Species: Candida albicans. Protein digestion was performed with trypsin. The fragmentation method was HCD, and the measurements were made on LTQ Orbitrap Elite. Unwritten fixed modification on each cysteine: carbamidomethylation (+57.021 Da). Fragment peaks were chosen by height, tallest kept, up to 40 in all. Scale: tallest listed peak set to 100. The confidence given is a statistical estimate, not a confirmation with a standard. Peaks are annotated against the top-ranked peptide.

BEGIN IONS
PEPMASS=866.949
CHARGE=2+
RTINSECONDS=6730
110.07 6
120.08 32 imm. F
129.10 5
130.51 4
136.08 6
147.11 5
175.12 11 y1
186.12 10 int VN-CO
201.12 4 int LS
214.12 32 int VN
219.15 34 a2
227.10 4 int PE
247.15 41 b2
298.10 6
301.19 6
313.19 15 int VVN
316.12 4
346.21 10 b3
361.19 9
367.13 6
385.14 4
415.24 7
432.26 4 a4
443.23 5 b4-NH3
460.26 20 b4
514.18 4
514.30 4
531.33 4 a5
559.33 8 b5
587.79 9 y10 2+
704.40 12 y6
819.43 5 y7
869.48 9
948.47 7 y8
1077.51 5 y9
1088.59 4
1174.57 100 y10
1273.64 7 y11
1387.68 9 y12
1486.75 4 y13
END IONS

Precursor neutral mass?
Taking the proton mass 1.00728 off the m/z and then multiplying by 2 gives 1731.883 Da.

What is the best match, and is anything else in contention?
FVVNVPEEDLSSIER, probability 99%

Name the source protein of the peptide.
Decapping enzyme complex catalytic subunit (DCP2, A0A1D8PTQ2), residues 25 to 39.

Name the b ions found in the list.
b2, b3, b4 and b5.

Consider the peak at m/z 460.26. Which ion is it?
The peak at m/z 460.26 is the ion b4, which here means the first 4 residues (FVVN), charge 1+.

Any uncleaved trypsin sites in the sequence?
Count: 0.